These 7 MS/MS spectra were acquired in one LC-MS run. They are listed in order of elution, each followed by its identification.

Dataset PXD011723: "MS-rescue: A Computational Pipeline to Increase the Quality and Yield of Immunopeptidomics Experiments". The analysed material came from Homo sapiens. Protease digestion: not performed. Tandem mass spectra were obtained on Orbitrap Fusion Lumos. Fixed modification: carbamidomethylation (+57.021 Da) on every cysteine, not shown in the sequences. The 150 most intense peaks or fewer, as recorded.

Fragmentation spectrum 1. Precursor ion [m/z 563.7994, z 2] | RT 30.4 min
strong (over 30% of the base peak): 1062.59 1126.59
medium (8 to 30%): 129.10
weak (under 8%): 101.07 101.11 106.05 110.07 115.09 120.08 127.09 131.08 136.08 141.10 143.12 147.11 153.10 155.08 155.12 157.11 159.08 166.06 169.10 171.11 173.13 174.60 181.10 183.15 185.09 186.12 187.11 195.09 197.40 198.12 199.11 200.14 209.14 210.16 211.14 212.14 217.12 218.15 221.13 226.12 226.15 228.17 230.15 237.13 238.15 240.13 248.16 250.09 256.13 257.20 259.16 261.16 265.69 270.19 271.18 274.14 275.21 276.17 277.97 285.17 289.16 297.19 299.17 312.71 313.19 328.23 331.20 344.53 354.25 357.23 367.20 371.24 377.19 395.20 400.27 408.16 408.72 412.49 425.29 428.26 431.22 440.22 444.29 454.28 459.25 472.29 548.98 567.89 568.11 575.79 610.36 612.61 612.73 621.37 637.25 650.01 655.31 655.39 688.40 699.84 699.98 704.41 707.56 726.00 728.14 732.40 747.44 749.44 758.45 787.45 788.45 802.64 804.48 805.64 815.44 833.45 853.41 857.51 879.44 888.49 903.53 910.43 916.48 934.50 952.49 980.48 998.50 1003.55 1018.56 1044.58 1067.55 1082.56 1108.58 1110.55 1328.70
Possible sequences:
1) RITTPYM[Oxidation]TK, probability 0.90
Precursor mass error: -0.9 ppm
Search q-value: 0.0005
Source protein: DNA-directed RNA polymerases I, II, and III subunit RPABC2 (POLR2F, P61218)
Observed mass: 1125.584 Da
Matched peaks:
y1	147.11
y2	248.16
y3	395.20
y5	655.31
b2	270.19
b3	371.24
b4	472.29
b5^2	285.17
b6	732.40
b7	879.44
b7^2	440.22
b8	980.48
y1-18	129.10
y2-18	230.15
y3-64	331.20
y3-18	377.19
y8-18	952.49
b4-18	454.28
b5-18^2	276.17
b7-64	815.44
b7-18^2	431.22
b8-64	916.48
a6	704.41
precursor	1126.59
imm. K	101.11
imm. Y	136.08

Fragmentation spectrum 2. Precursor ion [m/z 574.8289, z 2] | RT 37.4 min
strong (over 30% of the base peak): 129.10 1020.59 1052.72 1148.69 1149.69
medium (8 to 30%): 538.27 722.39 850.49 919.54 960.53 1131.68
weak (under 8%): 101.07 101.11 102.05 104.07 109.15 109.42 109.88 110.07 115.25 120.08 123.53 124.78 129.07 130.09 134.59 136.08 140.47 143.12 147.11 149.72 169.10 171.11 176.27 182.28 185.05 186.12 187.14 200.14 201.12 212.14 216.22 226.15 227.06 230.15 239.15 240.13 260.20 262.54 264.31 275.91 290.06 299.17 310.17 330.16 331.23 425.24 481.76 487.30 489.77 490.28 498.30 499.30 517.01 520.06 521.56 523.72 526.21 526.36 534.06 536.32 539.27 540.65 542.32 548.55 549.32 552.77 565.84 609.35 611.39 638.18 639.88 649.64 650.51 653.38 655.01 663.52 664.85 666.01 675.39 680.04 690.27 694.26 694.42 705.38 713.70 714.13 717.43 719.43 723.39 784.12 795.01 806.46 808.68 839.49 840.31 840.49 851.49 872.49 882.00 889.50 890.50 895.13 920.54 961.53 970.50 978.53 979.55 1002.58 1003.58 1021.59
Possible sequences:
1) AVQKAIPMYK, probability 0.99
Precursor mass error: +0.8 ppm
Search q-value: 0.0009
Source protein: V-type proton ATPase subunit E 1 (ATP6V1E1, P36543)
Observed mass: 1147.643 Da
Matched peaks:
y1	147.11
y2	310.17
y4	538.27
y6	722.39
y7	850.49
y8	978.53
y8^2	489.77
b2	171.11
b3	299.17
b5	498.30
b6	611.39
b8	839.49
y1-18	129.10
y1-17	130.09
a2	143.12
imm. Q	101.07
imm. K	101.11
imm. Y	136.08
b5 isotope	499.30
y4 isotope	539.27
y6 isotope	723.39
b8 isotope	840.49
y7 isotope	851.49

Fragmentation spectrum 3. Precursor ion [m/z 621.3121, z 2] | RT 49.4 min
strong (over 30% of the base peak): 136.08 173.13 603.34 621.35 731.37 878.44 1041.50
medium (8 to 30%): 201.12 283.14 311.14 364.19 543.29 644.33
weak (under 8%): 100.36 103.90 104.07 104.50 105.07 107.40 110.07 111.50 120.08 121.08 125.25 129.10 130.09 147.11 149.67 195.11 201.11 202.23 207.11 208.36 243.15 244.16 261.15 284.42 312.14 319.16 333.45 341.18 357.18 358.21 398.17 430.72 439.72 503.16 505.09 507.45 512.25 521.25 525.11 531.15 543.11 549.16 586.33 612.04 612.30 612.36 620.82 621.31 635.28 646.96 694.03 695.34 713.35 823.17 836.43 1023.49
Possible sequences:
1) SLYFSTGQNPK, probability 0.99
Precursor mass error: +0.7 ppm
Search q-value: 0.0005
Source protein: Tetratricopeptide repeat protein 5 (TTC5, Q8N0Z6)
Observed mass: 1240.610 Da
Matched peaks:
y1	147.11
y2	244.16
y3	358.21
y5	543.29
y6	644.33
y7	731.37
y8	878.44
y8^2	439.72
y9	1041.50
y9^2	521.25
b2	201.12
b3	364.19
y1-18	129.10
y1-17	130.09
y3-17	341.18
y7-18	713.35
y7-18^2	357.18
y8-18^2	430.72
y9-18	1023.49
y9-18^2	512.25
a2	173.13
precursor-18^2	612.30
precursor^2	621.31
internal-YF-28	283.14
internal-YF	311.14
internal-YFS	398.17
imm. F	120.08
imm. Y	136.08
imm. F isotope	121.08
internal-YF isotope	312.14

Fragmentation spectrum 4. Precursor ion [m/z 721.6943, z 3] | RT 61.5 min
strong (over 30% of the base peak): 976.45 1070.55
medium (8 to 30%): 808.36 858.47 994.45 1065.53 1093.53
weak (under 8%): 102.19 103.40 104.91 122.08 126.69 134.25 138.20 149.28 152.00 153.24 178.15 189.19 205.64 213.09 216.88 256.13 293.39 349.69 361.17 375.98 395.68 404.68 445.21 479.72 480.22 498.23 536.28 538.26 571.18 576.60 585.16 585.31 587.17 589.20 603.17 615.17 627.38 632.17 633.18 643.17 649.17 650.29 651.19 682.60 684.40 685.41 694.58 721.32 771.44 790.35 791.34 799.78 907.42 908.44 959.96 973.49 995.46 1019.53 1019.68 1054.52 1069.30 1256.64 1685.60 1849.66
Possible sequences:
1) RTDYNASVSVPDSSGPERIL, probability 0.99
Precursor mass error: +0.3 ppm
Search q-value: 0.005
Source protein: Heterogeneous nuclear ribonucleoprotein K (HNRNPK, P61978)
Observed mass: 2162.061 Da
Matched peaks:
y5	627.38
y6	684.40
y7	771.44
y8	858.47
y9	973.49
y10	1070.55
y11^2	585.31
y12	1256.64
b5	650.29
b6^2	361.17
b7	808.36
b7^2	404.68
b8	907.42
b9	994.45
b10	1093.53
b18^2	959.96
b7-18	790.35
b7-17	791.34
b7-18^2	395.68
b8-18^2	445.21
b9-18	976.45
b10-18^2	538.26
a10	1065.53
internal-PD	213.09
y6 isotope	685.41
b9 isotope	995.46

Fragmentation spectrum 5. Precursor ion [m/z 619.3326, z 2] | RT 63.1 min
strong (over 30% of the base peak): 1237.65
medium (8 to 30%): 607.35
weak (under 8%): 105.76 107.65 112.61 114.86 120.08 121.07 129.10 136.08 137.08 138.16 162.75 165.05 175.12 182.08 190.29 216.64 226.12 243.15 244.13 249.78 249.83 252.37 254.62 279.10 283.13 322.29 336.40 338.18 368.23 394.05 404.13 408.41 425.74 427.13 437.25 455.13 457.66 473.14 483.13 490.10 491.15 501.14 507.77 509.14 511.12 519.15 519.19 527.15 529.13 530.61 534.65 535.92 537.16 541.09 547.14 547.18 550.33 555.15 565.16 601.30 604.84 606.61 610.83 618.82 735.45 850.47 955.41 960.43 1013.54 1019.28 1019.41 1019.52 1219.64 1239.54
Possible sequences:
1) [Gln->pyro-Glu]-QLYDKGLVYR, probability 0.99
Precursor mass error: +0.3 ppm
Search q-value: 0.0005
Source protein: Isoleucine--tRNA ligase, cytoplasmic (IARS1, P41252)
Observed mass: 1236.651 Da
Matched peaks:
y1	175.12
y2	338.18
y3	437.25
y4	550.33
y5	607.35
y6	735.45
y6^2	368.23
y7	850.47
y7^2	425.74
y8	1013.54
precursor	1237.65
imm. Y	136.08
imm. Y isotope	137.08

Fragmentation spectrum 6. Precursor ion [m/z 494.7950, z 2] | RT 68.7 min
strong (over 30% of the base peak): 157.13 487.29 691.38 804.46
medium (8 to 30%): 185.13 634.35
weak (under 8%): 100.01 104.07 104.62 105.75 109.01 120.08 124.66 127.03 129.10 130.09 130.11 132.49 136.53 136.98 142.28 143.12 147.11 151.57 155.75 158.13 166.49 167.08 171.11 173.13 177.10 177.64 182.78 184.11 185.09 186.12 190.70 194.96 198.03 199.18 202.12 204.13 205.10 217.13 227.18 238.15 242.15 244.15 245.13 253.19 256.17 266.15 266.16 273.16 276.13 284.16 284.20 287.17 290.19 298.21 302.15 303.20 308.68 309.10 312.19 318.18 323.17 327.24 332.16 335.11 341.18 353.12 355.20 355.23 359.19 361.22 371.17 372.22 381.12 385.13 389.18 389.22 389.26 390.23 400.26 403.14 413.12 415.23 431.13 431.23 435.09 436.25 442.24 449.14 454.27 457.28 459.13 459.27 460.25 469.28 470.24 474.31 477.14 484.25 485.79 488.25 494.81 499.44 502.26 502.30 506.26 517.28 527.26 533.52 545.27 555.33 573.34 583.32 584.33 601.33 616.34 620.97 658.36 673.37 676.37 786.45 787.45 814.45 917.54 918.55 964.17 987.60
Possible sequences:
1) ALIGFPSVGK, probability 0.99
Precursor mass error: +0.1 ppm
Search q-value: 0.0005
Source protein: Developmentally-regulated GTP-binding protein 2 (DRG2, P55039)
Observed mass: 987.575 Da
Matched peaks:
y1	147.11
y2	204.13
y3	303.20
y4	390.23
y5	487.29
y5^2	244.15
y6	634.35
y7	691.38
y8	804.46
y9	917.54
y9^2	459.27
b2	185.13
b3	298.21
b4	355.23
b5	502.30
y1-18	129.10
y1-17	130.09
y2-18	186.12
y4-18	372.22
y5-18	469.28
y6-18	616.34
y6-18^2	308.68
y7-18	673.37
y8-18	786.45
a2	157.13
a4	327.24
a5	474.31
precursor-18^2	485.79
internal-IG-28	143.12
internal-PS-18	167.08
internal-IG	171.11
internal-GF-28	177.10
internal-PS	185.09
internal-LI-28	199.18
internal-GF	205.10
internal-FP-28	217.13
internal-LI	227.18
internal-FP	245.13
internal-PSV-18	266.15
internal-PSV	284.16
internal-LIG	284.20
internal-GFP	302.15
internal-IGF	318.18
internal-FPS	332.16
internal-PSVG	341.18
internal-GFPS	389.18
internal-IGFP	415.23
internal-FPSV	431.23
imm. F	120.08
y1-18 isotope	130.11
y8-18 isotope	787.45
y9 isotope	918.55

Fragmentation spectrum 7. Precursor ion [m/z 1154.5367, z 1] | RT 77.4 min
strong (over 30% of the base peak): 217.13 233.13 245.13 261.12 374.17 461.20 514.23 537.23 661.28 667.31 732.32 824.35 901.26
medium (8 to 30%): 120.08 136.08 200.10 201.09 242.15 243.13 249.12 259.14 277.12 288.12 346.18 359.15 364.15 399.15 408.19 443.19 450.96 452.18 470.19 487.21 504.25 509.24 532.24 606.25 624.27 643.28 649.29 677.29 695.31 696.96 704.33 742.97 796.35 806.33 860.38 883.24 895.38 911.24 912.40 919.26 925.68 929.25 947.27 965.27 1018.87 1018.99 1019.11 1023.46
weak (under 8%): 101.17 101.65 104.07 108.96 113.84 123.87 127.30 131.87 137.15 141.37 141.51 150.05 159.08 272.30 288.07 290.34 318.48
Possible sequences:
1) YPFESAEAQL, probability 0.99
Precursor mass error: +0.2 ppm
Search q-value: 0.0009
Source protein: Ribonucleoside-diphosphate reductase large subunit (RRM1, P23921)
Observed mass: 1153.529 Da
Matched peaks:
b2	261.12
b3	408.19
b4	537.23
b5	624.27
b6	695.31
b7	824.35
b8	895.38
y2-18	242.15
b5-18	606.25
b6-18	677.29
b7-18	806.33
a2	233.13
a4	509.24
a6	667.31
a7	796.35
internal-ESA	288.12
internal-SAEA	359.15
internal-FES	364.15
internal-PFE	374.17
internal-PFES	461.20
internal-PFESA	532.24
internal-PFESAE	661.28
imm. F	120.08
imm. Y	136.08